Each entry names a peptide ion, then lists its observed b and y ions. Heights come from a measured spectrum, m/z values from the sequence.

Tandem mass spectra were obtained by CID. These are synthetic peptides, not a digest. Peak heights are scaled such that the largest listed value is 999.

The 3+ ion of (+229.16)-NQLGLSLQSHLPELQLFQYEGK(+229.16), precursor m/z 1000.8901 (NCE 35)
344.213 20 b(1)
376.276 60 y(1)
433.297 160 y(2)
472.272 60 b(2)
557.311 20 y(7)(2+)
562.340 140 y(3)
585.356 160 b(3)
642.377 100 b(4)
654.367 410 b(10)(2+)
677.882 20 y(9)(2+)
710.909 559 b(11)(2+)
725.403 330 y(4)
742.403 20 y(10)(2+)
755.461 190 b(5)
759.435 20 b(12)(2+)
790.930 130 y(11)(2+)
823.957 130 b(13)(2+)
842.493 170 b(6)
847.472 110 y(12)(2+)
853.462 240 y(5)
880.499 160 b(14)(2+)
916.001 50 y(13)(2+)
944.528 569 b(15)(2+)
955.577 160 b(7)
959.517 60 y(14)(2+)
1000.530 20 y(6)
1001.070 70 b(16)(2+)
1023.547 10 y(15)(2+)
1074.604 310 b(17)(2+)
1080.089 20 y(16)(2+)
1083.636 400 b(8)
1113.614 300 y(7)
1123.605 40 y(17)(2+)
1138.634 360 b(18)(2+)
1170.668 340 b(9)
1180.147 10 y(18)(2+)
1208.657 70 y(19)(2+)
1220.165 170 b(19)(2+)
1241.673 200 y(8)
1265.199 40 y(20)(2+)
1284.687 250 b(20)(2+)
1307.727 190 b(10)
1313.197 60 b(21)(2+)
1329.229 10 y(21)(2+)
1354.757 110 y(9)
1420.811 350 b(11)
1483.799 30 y(10)
1580.852 999 y(11)
1693.936 70 y(12)

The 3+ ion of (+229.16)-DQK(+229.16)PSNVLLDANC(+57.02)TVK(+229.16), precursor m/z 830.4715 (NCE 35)
345.197 120 b(1)
376.276 220 y(1)
415.760 60 b(3)(2+)
473.256 30 b(2)
475.344 120 y(2)
507.803 20 b(5)(2+)
564.824 250 b(6)(2+)
575.310 20 y(8)(2+)
576.392 180 y(3)
614.359 549 b(7)(2+)
670.901 779 b(8)(2+)
727.443 370 b(9)(2+)
736.422 220 y(4)
738.408 10 y(11)(2+)
784.956 999 b(10)(2+)
820.475 270 b(11)(2+)
850.465 210 y(5)
877.496 310 b(12)(2+)
921.503 440 y(6)
957.511 110 b(13)(2+)
1008.035 100 b(14)(2+)
1009.079 30 y(14)(2+)
1014.598 10 b(5)
1036.529 340 y(7)
1057.569 150 b(15)(2+)
1073.109 90 y(15)(2+)
1128.641 30 b(6)
1149.614 210 y(8)
1227.710 40 b(7)
1262.698 100 y(9)
1340.794 50 b(8)
1361.766 20 y(10)
1453.878 30 b(9)
1568.905 20 b(10)
1639.942 10 b(11)
1659.894 20 y(13)

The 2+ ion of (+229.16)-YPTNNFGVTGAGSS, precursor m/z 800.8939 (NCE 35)
321.140 32 y(4)
378.162 95 y(5)
393.234 349 b(1)
479.210 333 y(6)
490.286 16 b(2)
578.278 48 y(7)
591.334 79 b(3)
635.299 174 y(8)
705.377 777 b(4)
782.368 935 y(9)
819.420 190 b(5)
896.411 79 y(10)
966.488 349 b(6)
1010.454 48 y(11)
1023.510 127 b(7)
1122.578 999 b(8)
1208.554 397 y(13)
1223.626 365 b(9)
1280.647 95 b(10)
1351.684 127 b(11)
1408.706 16 b(12)

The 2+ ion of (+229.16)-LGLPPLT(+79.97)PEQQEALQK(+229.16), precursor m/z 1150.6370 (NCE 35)
343.254 40 b(1)
376.276 90 y(1)
400.276 130 b(2)
504.334 50 y(2)
513.360 470 b(3)
610.413 70 b(4)
617.418 40 y(3)
650.359 20 y(9)(2+)
688.456 60 y(4)
707.465 20 b(5)
740.866 20 y(10)(2+)
797.408 30 y(11)(2+)
817.498 80 y(5)
820.549 110 b(6)
845.934 589 y(12)(2+)
894.461 290 y(13)(2+)
945.557 110 y(6)
951.003 90 y(14)(2+)
979.513 80 y(15)(2+)
1001.563 70 b(7)
1073.615 110 y(7)
1098.616 60 b(8)
1202.658 40 y(8)
1227.659 30 b(9)
1299.711 999 y(9)
1355.717 40 b(10)
1480.725 20 y(10)
1483.776 30 b(11)
1593.809 40 y(11)
1612.818 20 b(12)
1690.861 190 y(12)
1787.914 200 y(13)
1924.998 30 b(15)
1958.020 30 y(15)

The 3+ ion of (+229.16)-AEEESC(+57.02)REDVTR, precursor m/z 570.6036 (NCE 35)
175.119 60 y(1)
276.167 20 y(2)
301.207 30 b(1)
375.235 310 y(3)
388.206 30 y(6)(2+)
430.250 90 b(2)
468.222 20 y(7)(2+)
490.262 70 y(4)
511.738 420 y(8)(2+)
546.253 80 b(7)(2+)
559.292 190 b(3)
576.259 10 y(9)(2+)
610.774 50 b(8)(2+)
619.305 110 y(5)
640.780 110 y(10)(2+)
668.288 999 b(9)(2+)
688.335 220 b(4)
705.302 30 y(11)(2+)
717.822 160 b(10)(2+)
768.346 230 b(11)(2+)
775.367 40 b(5)
935.398 10 b(6)

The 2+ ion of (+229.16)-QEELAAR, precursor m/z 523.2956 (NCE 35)
175.119 270 y(1)
246.156 50 y(2)
280.164 10 y(5)(2+)
317.193 70 y(3)
344.685 10 y(6)(2+)
358.229 200 b(1)
430.277 779 y(4)
487.271 519 b(2)
559.320 440 y(5)
616.314 999 b(3)
688.362 300 y(6)
729.398 539 b(4)
800.435 819 b(5)
871.472 659 b(6)

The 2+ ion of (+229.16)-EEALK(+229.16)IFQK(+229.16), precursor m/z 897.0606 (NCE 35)
359.213 160 b(1)
376.276 260 y(1)
488.255 430 b(2)
504.334 250 y(2)
515.321 170 b(5)(2+)
559.292 200 b(3)
561.376 80 y(5)(2+)
571.863 180 b(6)(2+)
617.918 130 y(6)(2+)
645.397 260 b(7)(2+)
651.403 999 y(3)
653.437 589 y(7)(2+)
672.377 280 b(4)
709.426 539 b(8)(2+)
717.958 629 y(8)(2+)
764.487 939 y(4)
1029.635 509 b(5)
1121.745 180 y(5)
1142.719 350 b(6)
1234.829 80 y(6)
1289.787 180 b(7)
1305.866 70 y(7)
1417.846 130 b(8)
1434.908 80 y(8)

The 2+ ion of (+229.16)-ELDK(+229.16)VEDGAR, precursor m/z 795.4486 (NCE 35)
303.178 599 y(3)
359.213 80 b(1)
418.204 110 y(4)
472.297 70 b(2)
502.290 440 y(7)(2+)
522.329 20 b(5)(2+)
547.247 30 y(5)
559.804 50 y(8)(2+)
586.850 80 b(6)(2+)
587.324 639 b(3)
616.346 210 y(9)(2+)
644.363 260 b(7)(2+)
646.315 50 y(6)
672.874 40 b(8)(2+)
708.393 120 b(9)(2+)
944.582 70 b(4)
1003.573 509 y(7)
1043.650 60 b(5)
1118.600 50 y(8)
1172.693 200 b(6)
1231.684 70 y(9)
1287.720 999 b(7)
1344.741 20 b(8)
1415.778 90 b(9)

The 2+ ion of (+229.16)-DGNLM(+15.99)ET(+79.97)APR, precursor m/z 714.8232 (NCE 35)
272.172 480 y(2)
343.209 999 y(3)
345.197 500 b(1)
402.219 40 b(2)
457.196 20 y(7)(2+)
516.262 120 b(3)
524.223 50 y(4)
542.728 40 y(9)(2+)
629.346 130 b(4)
653.265 50 y(5)
776.381 80 b(5)
800.301 50 y(6)
905.424 320 b(6)
913.385 40 y(7)
1027.428 20 y(8)
1084.449 310 y(9)
1086.438 110 b(7)
1157.475 150 b(8)

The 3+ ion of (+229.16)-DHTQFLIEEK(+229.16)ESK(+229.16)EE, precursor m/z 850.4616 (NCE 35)
345.197 881 b(1)
356.185 176 b(4)(2+)
429.719 59 b(5)(2+)
486.261 59 b(6)(2+)
542.803 118 b(7)(2+)
583.304 59 b(3)
604.350 470 y(6)(2+)
607.324 118 b(8)(2+)
634.361 176 y(3)
668.872 411 y(7)(2+)
671.846 118 b(9)(2+)
711.362 294 b(4)
721.393 470 y(4)
733.393 411 y(8)(2+)
789.935 294 y(9)(2+)
858.431 118 b(5)
914.996 176 b(11)(2+)
920.011 294 y(11)(2+)
958.512 59 b(12)(2+)
971.515 235 b(6)
984.041 294 y(12)(2+)
1034.564 411 y(13)(2+)
1084.599 235 b(7)
1103.094 999 y(14)(2+)
1201.662 59 b(14)(2+)
1207.693 118 y(6)
1213.641 235 b(8)
1336.736 59 y(7)
1342.684 118 b(9)